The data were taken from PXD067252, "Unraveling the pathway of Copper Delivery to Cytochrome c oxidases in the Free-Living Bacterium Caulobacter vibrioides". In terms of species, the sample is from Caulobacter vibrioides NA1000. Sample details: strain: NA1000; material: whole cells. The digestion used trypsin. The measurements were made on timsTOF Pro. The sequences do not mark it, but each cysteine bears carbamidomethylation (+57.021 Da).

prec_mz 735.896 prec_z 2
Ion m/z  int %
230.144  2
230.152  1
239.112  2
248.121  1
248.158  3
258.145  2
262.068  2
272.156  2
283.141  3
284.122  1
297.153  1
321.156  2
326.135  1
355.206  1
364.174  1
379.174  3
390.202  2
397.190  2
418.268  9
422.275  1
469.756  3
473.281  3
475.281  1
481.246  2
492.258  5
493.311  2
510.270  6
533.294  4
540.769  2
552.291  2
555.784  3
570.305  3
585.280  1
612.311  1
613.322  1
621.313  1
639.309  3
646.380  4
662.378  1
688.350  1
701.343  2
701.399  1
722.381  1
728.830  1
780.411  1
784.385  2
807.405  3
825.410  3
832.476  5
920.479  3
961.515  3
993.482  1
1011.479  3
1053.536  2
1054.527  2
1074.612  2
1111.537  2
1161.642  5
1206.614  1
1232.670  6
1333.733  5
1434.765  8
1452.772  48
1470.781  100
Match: HTASLESVLDGLTK
Assignment confidence: 99%
Calculated monoisotopic mass: 1469.7726 Da | From protein: Proline--tRNA ligase (proS, B8GWT1) | Position in protein: 426-439 | Order not shown by the fragments: S7-V8, T13-K14
Assignments: {"230.152": "y2-H2O", "239.112": "b2", "248.158": "y2", "379.174": "b4-H2O", "397.190": "b4", "418.268": "y4", "469.756": "b9++", "492.258": "b5-H2O", "510.270": "b5", "533.294": "y5", "555.784": "b11++", "612.311": "b12++", "639.309": "b6", "646.380": "y6", "807.405": "b8-H2O", "825.410": "b8", "832.476": "y8", "920.479": "b9-H2O", "961.515": "y9", "1053.536": "b10", "1074.612": "y10", "1161.642": "y11", "1232.670": "y12", "1333.733": "y13", "1470.781": "precursor"}